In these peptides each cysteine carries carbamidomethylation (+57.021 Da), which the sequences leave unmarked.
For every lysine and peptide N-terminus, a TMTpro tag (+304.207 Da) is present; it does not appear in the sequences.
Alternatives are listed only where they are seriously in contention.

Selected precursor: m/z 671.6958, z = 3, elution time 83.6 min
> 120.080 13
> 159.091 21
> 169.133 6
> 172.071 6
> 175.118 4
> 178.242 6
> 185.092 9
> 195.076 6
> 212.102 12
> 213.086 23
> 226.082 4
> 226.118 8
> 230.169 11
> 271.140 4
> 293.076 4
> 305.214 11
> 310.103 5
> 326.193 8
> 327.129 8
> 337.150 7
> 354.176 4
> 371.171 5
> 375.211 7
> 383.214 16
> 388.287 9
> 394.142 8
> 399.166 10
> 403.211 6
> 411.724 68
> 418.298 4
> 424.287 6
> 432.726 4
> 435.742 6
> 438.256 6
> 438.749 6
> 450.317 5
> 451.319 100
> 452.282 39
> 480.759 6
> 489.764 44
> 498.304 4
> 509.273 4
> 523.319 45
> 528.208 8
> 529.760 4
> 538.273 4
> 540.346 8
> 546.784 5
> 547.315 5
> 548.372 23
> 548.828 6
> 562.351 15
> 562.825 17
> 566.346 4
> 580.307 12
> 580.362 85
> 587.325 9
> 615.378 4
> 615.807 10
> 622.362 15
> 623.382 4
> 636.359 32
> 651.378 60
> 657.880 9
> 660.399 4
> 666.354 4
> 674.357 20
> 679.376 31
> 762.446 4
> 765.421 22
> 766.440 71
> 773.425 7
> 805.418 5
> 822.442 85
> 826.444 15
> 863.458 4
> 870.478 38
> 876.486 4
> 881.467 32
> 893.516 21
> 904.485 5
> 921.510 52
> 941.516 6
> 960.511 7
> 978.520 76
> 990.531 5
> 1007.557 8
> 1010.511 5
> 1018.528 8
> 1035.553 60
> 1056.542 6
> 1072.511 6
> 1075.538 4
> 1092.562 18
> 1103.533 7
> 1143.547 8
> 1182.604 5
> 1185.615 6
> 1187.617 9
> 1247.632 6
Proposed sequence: FAQNGVNPDWEK
Est. probability: 0.99
Elemental formula: C79[13C]14H139N19[15N]4O26 | Bonds covered: 11 of 11 | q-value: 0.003 | From protein: Mini-chromosome maintenance complex-binding protein (MCMBP, Q9BTE3) | Position in protein: 19-30 | Taxon: Homo sapiens | Precursor neutral mass: 2012.066 Da | Stretches of unproven order: none
Interpreted peaks: 120.080 = imm(F), 159.091 = imm(W), 172.071 = internal NG, 185.092 = internal PD-CO, 212.102 = internal NP, 213.086 = internal PD, 271.140 = internal NGV, 305.214 = intact tag, 327.129 = internal NPD, 375.211 = y3-NH3 2+, 399.166 = internal PDW, 424.287 = a1, 432.726 = y4-NH3 2+, 451.319 = y1, 452.282 = b1, 480.759 = y5-H2O 2+, 489.764 = y5 2+, 523.319 = b2, 528.208 = internal PDWE, 538.273 = y6-NH3 2+, 546.784 = y6 2+, 562.351 = y2-H2O, 580.362 = y2, 623.382 = a3, 651.378 = b3, 765.421 = b4, 766.440 = y3, 805.418 = b5-NH3, 822.442 = b5, 863.458 = y4-H2O, 881.467 = y4, 893.516 = a6, 904.485 = b6-NH3, 921.510 = b6, 960.511 = y5-H2O, 978.520 = y5, 1007.557 = a7, 1018.528 = b7-NH3, 1035.553 = b7, 1075.538 = y6-NH3, 1092.562 = y6, 1247.632 = b9

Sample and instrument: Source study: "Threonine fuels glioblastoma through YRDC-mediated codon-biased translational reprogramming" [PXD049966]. The sample was sourced from Homo sapiens. Experimental condition: strain: GSC456; material: glioblastoma stem cells; health: glioblastoma; fraction: 04. The digest was prepared with trypsin. Acquisition details: instrument Orbitrap Fusion Lumos, fragmentation HCD.